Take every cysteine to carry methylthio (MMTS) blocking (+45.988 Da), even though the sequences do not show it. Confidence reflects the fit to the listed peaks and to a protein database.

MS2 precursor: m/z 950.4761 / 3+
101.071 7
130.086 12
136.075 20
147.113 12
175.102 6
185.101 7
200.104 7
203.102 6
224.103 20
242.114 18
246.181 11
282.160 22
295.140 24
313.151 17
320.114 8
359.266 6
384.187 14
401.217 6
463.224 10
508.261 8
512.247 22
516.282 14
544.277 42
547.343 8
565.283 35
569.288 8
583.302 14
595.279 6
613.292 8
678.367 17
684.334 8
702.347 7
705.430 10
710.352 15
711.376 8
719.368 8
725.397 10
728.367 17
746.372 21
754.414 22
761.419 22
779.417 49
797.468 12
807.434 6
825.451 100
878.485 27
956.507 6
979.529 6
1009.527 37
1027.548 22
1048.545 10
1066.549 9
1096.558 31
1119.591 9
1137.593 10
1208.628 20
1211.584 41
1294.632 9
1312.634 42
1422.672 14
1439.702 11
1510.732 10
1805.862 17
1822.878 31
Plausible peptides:
- TTPPSVYPLAPGSAAQTNSMVTLGCLVK, 99%
Modifications: only the fixed ones; Formula: C124H205N31O39S3; Theoretical neutral mass: 2848.4173 Da; Precursor error: -3.8 ppm; Cleavages seen: 17 of 27; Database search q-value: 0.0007
Peak assignments:
m/z 147.113: y1
m/z 246.181: y2
m/z 359.266: y3
m/z 508.261: y4
m/z 565.283: y5
m/z 678.367: y6
m/z 779.417: y7
m/z 878.485: y8
m/z 1009.527: y9
m/z 1096.558: y10
m/z 1439.702: y13
m/z 1510.732: y14
m/z 1822.878: y18
m/z 203.102: b2
m/z 583.302: b6
m/z 746.372: b7
m/z 956.507: b9
m/z 1027.548: b10
m/z 130.086: y1-NH3
m/z 1294.632: y12-NH3
m/z 1422.672: y13-NH3
m/z 1805.862: y18-NH3
m/z 728.367: b7-H2O
m/z 200.104: AQ internal
m/z 224.103: PGS-H2O internal
m/z 242.114: PGS internal
m/z 313.151: APGS internal
m/z 384.187: PGSAA internal
m/z 512.247: PGSAAQ internal
m/z 544.277: PPSVY internal
m/z 101.071: imm. Q
m/z 136.075: imm. Y

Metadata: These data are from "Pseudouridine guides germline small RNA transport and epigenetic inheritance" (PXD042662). Sample organism: Arabidopsis thaliana. The sample: extract: anti-GFP immunoprecipitation. Proteolytic enzyme: trypsin. Acquired on Orbitrap Exploris 480.